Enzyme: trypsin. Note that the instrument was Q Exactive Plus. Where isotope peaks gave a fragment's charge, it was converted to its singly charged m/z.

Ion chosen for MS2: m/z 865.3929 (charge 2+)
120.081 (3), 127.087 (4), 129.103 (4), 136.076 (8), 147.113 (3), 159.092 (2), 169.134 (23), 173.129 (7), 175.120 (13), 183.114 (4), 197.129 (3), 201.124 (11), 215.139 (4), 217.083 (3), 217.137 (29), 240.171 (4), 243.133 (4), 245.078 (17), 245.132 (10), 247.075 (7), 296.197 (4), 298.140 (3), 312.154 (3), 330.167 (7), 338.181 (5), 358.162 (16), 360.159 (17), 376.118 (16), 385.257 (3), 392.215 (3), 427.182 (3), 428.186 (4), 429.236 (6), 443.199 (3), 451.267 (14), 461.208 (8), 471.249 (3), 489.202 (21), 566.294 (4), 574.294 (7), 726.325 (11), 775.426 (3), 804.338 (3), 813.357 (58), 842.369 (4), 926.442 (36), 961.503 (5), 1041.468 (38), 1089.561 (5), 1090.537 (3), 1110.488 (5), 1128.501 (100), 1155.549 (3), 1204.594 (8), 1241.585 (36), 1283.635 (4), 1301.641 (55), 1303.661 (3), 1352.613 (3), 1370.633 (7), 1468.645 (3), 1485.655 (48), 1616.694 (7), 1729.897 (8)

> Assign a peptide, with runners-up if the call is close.
IMDELSDISC[Carbamidomethyl]DLYR
Estimated confidence: confident, 99%
Next best: none in contention

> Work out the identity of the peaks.
mz,ion
1128.50,y9
813.36,y6
1485.66,y12
1041.47,y8
1241.59,y10
926.44,y7
217.14,a2
489.20,b4
360.16,b3
245.08,int(DE)
358.16,int(DEL)
376.12,int(MDE)
451.27,y3
175.12,y1
726.33,y5
201.12,int(LS)
245.13,b2
461.21,a4
136.08,Imm-Y
330.17,int(ELS)
1616.69,y13
173.13,int(LS-CO)
247.08,int(MD)
1370.63,y11
429.24,int(LSDI)
338.18,y2
1110.49,y9-H2O
566.29,y4
183.11,int(LS-H2O)
243.13,int(EL)
215.14,int(EL-CO)
1352.61,y11-H2O
312.15,int(ELS-H2O)
217.08,int(DE-CO)

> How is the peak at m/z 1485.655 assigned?
The peak at m/z 1485.655 is the ion y12, which here means the last 12 residues (DELSDISCDLYR), charge 1+.